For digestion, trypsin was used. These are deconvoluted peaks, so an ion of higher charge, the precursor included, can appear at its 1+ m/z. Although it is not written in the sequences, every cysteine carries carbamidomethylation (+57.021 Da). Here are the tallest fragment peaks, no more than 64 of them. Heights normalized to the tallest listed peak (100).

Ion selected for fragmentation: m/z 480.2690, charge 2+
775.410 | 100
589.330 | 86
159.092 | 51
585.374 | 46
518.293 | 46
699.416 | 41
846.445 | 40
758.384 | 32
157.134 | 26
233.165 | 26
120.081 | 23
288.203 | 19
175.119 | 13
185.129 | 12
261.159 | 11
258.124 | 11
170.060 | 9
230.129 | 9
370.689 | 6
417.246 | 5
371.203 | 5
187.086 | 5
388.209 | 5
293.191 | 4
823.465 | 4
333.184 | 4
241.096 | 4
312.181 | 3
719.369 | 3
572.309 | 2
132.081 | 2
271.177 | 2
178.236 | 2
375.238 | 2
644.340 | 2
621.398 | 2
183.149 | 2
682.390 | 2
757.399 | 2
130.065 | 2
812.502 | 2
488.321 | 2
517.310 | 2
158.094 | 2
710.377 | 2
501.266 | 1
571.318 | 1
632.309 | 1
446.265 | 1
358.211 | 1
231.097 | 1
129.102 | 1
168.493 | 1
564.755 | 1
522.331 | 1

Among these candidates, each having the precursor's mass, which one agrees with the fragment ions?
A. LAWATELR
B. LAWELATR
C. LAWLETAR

LAWATELR, listed as A. Matches (b and y ions) = 9 for A, 7 for B and 7 for C.

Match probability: 0.99
Annotated peaks: [(157.134, "a2"), (158.094, "y1-NH3"), (159.092, "immonium W"), (175.119, "y1"), (185.129, "b2"), (230.129, "internal-AW-CO"), (231.097, "internal-TE"), (258.124, "internal-AW"), (271.177, "y2-NH3"), (288.203, "y2"), (388.209, "y6^2"), (417.246, "y3"), (501.266, "y4-NH3"), (518.293, "y4"), (571.318, "y5-H2O"), (572.309, "y5-NH3"), (589.330, "y5"), (757.399, "y6-H2O"), (758.384, "y6-NH3"), (775.410, "y6"), (846.445, "y7")]